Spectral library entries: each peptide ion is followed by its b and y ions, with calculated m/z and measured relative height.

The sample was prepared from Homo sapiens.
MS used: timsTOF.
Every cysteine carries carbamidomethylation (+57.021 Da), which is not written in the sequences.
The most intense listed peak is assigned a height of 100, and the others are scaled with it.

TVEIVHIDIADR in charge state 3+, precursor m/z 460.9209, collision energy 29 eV
(290.1459 5) [y2]
(330.1660 29) [b3]
(340.1923 28) [b6^2]
(361.1830 26) [y3]
(420.2221 19) [y7^2]
(469.7563 36) [y8^2]
(474.2671 56) [y4]
(526.2984 43) [y9^2]
(589.2940 39) [y5]
(590.8196 52) [y10^2]
(640.3539 38) [y11^2]
(702.3781 100) [y6]
(839.4370 24) [y7]
(938.5054 28) [y8]

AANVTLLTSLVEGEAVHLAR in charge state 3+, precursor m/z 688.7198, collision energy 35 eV
(257.1244 26) [b3]
(333.7059 60) [y6^2]
(457.2405 53) [b5]
(496.2990 40) [y4]
(540.7935 93) [y10^2]
(570.3246 39) [b6]
(595.3674 41) [y5]
(640.8515 56) [y12^2]
(666.4045 52) [y6]
(683.4086 89) [b7]
(691.3754 48) [y13^2]
(784.4564 10) [b8]
(795.4471 46) [y7]
(804.4594 100) [y15^2]
(852.4686 39) [y8]
(853.4596 36) [b17^2]
(854.9832 39) [y16^2]
(904.5175 13) [y17^2]
(981.5112 71) [y9]
(1080.5796 92) [y10]
(1193.6637 5) [y11]
(1280.6957 46) [y12]
(1381.7434 17) [y13]

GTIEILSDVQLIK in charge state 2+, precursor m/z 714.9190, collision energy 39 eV
(260.1969 5) [y2]
(272.1605 16) [b3]
(373.2809 26) [y3]
(401.2031 70) [b4]
(501.3395 21) [y4]
(514.2872 20) [b5]
(600.4079 23) [y5]
(627.3712 6) [b6]
(714.4033 4) [b7]
(715.4349 28) [y6]
(802.4669 100) [y7]
(829.4302 5) [b8]
(915.5510 96) [y8]
(928.4986 3) [b9]
(1028.6350 28) [y9]
(1056.5571 5) [b10]
(1157.6776 14) [y10]
(1169.6412 5) [b11]
(1270.7617 4) [y11]